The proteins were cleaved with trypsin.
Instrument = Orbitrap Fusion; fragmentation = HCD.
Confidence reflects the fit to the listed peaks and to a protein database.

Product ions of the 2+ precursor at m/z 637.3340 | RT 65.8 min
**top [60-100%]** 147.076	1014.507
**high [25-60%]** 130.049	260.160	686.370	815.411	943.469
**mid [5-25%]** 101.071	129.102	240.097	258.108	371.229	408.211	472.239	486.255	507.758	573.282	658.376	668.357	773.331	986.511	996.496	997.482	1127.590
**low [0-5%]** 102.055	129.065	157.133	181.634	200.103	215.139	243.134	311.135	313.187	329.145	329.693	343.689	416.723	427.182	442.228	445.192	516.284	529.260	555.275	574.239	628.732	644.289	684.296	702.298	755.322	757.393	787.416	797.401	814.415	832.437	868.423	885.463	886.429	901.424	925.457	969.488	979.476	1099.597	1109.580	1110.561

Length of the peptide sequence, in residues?
It contains 11 residues.

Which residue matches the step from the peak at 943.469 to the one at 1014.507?
The observed gap, 71.038, agrees with the residue mass of alanine (A), 71.037.

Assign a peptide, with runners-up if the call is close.
1. KIEDSIEQAIQ (prob. 99%)

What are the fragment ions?
101.071 [immonium Q] | 102.055 [immonium E] | 129.065 [y1-H2O] | 130.049 [y1-NH3] | 147.076 [y1] | 200.103 [int(QA)] | 240.097 [int(EQ-H2O)] | 243.134 [y2-NH3] | 258.108 [int(EQ)] | 260.160 [y2] | 311.135 [int(EQA-H2O)] | 313.187 [y3-H2O] | 329.145 [int(EQA)] | 343.689 [b6++] | 371.229 [b3] | 408.211 [b7++] | 442.228 [y4-NH3] | 445.192 [int(IEDS)] | 472.239 [b8++] | 486.255 [b4] | 507.758 [b9++] | 555.275 [b5-H2O] | 573.282 [b5] | 658.376 [a6] | 668.357 [b6-H2O] | 686.370 [b6] | 787.416 [a7] | 797.401 [b7-H2O] | 815.411 [b7] | 925.457 [b8-H2O] | 943.469 [b8] | 986.511 [a9] | 996.496 [b9-H2O] | 997.482 [b9-NH3] | 1014.507 [b9] | 1099.597 [a10] | 1109.580 [b10-H2O] | 1110.561 [b10-NH3] | 1127.590 [b10]

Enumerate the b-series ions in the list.
b3, b4, b5, b6, b7, b8, b9 and b10.

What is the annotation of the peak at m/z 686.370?
The peak at m/z 686.370 belongs to b6, i.e. the first 6 residues (KIEDSI), charge 1+.

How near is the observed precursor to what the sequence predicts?
Theoretical m/z = 637.3353, thus error = -2.1 ppm.

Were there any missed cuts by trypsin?
The count is 1, after K1.